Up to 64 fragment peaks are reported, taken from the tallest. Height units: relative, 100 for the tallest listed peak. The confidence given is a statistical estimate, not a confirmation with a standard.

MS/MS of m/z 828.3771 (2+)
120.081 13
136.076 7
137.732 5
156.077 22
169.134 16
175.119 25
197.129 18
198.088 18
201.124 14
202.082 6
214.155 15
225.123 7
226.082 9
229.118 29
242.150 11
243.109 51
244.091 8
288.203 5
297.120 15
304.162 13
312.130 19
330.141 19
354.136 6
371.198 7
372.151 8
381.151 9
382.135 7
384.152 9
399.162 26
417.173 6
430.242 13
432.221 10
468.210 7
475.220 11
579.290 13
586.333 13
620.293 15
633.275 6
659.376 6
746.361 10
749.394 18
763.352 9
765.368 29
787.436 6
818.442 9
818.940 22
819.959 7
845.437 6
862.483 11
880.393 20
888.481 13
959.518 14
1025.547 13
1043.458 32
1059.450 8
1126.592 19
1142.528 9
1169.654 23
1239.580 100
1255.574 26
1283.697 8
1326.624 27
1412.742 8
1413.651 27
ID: (cam)-ANSSPVYDWFQER
Match probability: 65%
Alternative assignments: nothing close
What each peak is:
mz,ion
120.081,immonium F
136.076,immonium Y
169.134,internal PV-CO
175.119,y1
197.129,internal PV
202.082,internal NS
226.082,b2-NH3
243.109,b2
304.162,y2
312.130,b3-H2O
330.141,b3
399.162,b4-H2O
417.173,b4
432.221,y3
475.220,internal PVYD
579.290,y4
620.293,y9 2+
765.368,y5
880.393,y6
1043.458,y7
1059.450,b9-H2O
1142.528,y8
1239.580,y9
1326.624,y10
1413.651,y11

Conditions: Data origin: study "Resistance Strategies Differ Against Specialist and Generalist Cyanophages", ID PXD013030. Sample conditions: organism: Synechococcus; treatment: cyanophage infection. Digestion enzyme: trypsin. MS instrument: Q Exactive | fragmentation: HCD.